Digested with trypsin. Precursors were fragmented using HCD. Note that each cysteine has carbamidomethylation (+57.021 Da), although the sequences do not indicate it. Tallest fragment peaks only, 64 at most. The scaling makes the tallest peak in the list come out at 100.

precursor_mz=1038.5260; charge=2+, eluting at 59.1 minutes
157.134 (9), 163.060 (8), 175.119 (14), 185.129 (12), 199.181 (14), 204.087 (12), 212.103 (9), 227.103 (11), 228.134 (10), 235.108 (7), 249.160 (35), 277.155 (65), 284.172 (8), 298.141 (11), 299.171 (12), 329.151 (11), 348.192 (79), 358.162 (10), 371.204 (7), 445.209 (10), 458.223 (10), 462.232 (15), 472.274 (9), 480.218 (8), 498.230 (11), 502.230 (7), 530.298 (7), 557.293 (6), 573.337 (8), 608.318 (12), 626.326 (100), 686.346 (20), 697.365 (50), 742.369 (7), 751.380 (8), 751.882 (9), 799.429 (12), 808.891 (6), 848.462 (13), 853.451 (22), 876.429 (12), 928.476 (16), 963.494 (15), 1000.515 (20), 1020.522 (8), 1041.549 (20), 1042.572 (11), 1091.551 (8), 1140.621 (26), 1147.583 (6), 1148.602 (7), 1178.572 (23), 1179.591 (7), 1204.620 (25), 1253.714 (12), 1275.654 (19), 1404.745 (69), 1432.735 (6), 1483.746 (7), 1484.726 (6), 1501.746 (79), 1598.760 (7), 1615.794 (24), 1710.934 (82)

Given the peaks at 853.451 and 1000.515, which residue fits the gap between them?
The gap comes to 147.064. The residue that fits is phenylalanine (F), residue mass 147.068.

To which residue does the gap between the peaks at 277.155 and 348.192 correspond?
That is a gap of 71.037, so it matches alanine (A) (residue mass 71.037).

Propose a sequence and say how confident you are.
{"LYAINPEAGFFGVAPGTSHK": "90%"}

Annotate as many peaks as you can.
626.326 y6
348.192 b3
1501.746 y15
277.155 b2
697.365 y7
249.160 a2
1204.620 y12
1615.794 y16
853.451 y9
1000.515 y10
1275.654 y13
462.232 int YAIN
608.318 y6-H2O
185.129 int AI
299.171 int AIN
227.103 int PE
298.141 int PEA
228.134 int IN
157.134 int AI-CO
751.882 y15++ iso1
212.103 int NP
284.172 y2
480.218 int PGTSH
751.380 y15++
1483.746 y15-H2O
1598.760 y16-NH3
371.204 y3
742.369 y15-H2O++
235.108 int YA
502.230 int PEAGF
1147.583 y11
1432.735 b14-H2O
1484.726 y15-NH3

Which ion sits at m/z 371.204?
The ion y3 accounts for m/z 371.204: the last 3 residues (SHK), charge 1+.

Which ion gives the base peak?
It is y6 at m/z 626.326: the last 6 residues (PGTSHK), charge 1+.